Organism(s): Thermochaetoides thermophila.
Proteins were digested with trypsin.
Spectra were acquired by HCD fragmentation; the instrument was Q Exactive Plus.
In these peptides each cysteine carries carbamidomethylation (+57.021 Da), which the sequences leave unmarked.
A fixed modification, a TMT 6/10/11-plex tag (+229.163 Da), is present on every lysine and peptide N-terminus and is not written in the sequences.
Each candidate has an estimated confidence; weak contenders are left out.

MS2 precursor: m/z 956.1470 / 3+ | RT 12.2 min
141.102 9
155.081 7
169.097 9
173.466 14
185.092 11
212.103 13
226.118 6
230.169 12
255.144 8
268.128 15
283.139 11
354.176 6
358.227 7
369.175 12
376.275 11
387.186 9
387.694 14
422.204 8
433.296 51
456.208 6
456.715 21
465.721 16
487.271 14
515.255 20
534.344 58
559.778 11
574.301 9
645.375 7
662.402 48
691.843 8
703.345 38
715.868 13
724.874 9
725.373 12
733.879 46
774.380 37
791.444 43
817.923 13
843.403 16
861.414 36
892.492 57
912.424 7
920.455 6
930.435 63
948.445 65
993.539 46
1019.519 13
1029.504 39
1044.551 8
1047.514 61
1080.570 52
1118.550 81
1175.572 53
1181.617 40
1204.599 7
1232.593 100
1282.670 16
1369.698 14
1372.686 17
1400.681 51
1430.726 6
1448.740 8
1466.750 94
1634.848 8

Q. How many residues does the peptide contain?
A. The peptide has 25 residues.

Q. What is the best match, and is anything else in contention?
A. QESEASSVAGGPAPSTTSTTEQTGK 99%

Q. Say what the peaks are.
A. internal-PA-CO (141.102); internal-GP (155.081); internal-PA (169.097); internal-PS (185.092); internal-GGP (212.103); internal-GPA (226.118); intact tag (230.169); internal-AGGP (283.139); b(1) (358.227); y(1) (376.275); internal-PSTT (387.186); y(2) (433.296); b(2) (487.271); y(3) (534.344); b(3) (574.301); y(4)-NH3 (645.375); y(4) (662.402); b(4) (703.345); y(12)-H2O++ (724.874); y(12)-H2O++ isotope (725.373); y(12)++ (733.879); b(5) (774.380); y(5) (791.444); y(14)++ (817.923); b(6)-H2O (843.403); b(6) (861.414); y(6) (892.492); a(7) (920.455); b(7)-H2O (930.435); b(7) (948.445); y(7) (993.539); a(8) (1019.519); b(8)-H2O (1029.504); b(8) (1047.514); y(8) (1080.570); b(9) (1118.550); b(10) (1175.572); y(9) (1181.617); a(11) (1204.599); b(11) (1232.593); y(10) (1282.670); y(11) (1369.698); a(13) (1372.686); b(13) (1400.681); y(12)-H2O (1448.740); y(12) (1466.750); y(14) (1634.848)

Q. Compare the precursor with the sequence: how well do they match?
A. The error is -1.9 ppm, given a calculated m/z of 956.1488.